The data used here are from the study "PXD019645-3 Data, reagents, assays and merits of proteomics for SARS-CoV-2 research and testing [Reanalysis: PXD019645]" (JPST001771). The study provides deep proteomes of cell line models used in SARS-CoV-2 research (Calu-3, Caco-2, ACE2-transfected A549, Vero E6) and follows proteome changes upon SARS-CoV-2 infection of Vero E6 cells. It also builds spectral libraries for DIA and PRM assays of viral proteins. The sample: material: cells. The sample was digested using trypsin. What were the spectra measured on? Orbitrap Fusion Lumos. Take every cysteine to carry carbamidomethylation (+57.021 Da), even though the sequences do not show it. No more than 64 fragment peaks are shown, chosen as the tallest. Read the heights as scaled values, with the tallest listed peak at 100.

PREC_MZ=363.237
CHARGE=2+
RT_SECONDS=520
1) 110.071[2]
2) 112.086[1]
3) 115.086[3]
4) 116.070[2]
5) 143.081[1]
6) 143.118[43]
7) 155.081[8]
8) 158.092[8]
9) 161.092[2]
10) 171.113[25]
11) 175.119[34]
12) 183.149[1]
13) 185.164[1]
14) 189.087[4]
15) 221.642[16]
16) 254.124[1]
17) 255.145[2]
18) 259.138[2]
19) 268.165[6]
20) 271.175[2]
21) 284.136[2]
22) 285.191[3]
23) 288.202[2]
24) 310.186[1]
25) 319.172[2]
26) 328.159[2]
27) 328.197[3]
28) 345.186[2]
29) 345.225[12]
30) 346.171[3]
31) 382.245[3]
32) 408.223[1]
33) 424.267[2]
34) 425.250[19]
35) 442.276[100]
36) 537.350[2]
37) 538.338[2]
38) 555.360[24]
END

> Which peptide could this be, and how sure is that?
AVIPGLR (98%)

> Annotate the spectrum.
ion	m/z
imm. R-NH3	112.086
a2	143.118
internal PG	155.081
y1-NH3	158.092
b2	171.113
y1	175.119
y4++	221.642
internal IPG	268.165
y2-NH3	271.175
y2	288.202
y3-NH3	328.197
y3	345.225
y4-H2O	424.267
y4-NH3	425.250
y4	442.276
y5-NH3	538.338
y5	555.360

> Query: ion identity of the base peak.
The peak at m/z 442.276 comes from y4, that is, the last 4 residues (PGLR), charge 1+.

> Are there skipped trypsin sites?
Zero missed sites.

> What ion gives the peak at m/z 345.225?
At m/z 345.225: y3, corresponding to the last 3 residues (GLR), charge 1+.